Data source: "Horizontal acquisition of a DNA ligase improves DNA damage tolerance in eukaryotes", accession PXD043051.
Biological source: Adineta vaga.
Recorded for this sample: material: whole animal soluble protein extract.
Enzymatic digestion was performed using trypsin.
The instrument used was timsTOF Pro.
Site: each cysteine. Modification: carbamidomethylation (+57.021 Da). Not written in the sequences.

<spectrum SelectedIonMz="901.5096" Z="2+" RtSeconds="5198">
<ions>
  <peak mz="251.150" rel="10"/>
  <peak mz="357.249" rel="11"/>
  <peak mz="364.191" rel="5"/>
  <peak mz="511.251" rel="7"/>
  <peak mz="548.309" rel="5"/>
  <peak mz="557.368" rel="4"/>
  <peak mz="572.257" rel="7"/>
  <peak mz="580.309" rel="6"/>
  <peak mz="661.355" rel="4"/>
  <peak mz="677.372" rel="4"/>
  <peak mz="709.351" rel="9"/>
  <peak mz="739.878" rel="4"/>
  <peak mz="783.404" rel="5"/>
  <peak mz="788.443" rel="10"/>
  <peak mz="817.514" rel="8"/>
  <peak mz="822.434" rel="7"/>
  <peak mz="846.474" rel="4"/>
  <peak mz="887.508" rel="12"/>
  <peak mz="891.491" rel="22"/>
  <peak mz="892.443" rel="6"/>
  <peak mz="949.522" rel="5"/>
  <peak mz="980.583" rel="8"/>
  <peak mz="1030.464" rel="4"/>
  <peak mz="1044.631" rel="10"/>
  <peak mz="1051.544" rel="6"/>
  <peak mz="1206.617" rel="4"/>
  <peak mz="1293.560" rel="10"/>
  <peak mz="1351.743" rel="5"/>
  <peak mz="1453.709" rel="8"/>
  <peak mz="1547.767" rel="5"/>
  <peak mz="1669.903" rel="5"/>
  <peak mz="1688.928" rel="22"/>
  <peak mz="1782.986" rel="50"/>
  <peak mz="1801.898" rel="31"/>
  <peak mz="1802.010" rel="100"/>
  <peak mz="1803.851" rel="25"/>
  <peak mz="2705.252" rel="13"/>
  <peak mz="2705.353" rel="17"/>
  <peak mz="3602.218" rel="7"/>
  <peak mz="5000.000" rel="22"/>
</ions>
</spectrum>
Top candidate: IHSLEEIYLFSLPIK, 0.99
Modifications: none; Calculated monoisotopic mass: 1801.0026 Da; Mass error: +1.2 ppm; Cleavages seen: 9 of 14; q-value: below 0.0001; Protein match: Small ribosomal subunit protein uS5 (XAT740_LOCUS52783, A0A816DT01); Residues: 78-92; Precursor neutral mass: 1801.005 Da; Stretches of unproven order: S3-L4, L9-F10, S11-L12, P13-K15
Labelled peaks:
ion	m/z
precursor	1802.010
y14	1688.928
y3	357.249
b2	251.150
b6	709.351
y7	817.514
y8	980.583
b7	822.434
b5	580.309
y11	1351.743
y5	557.368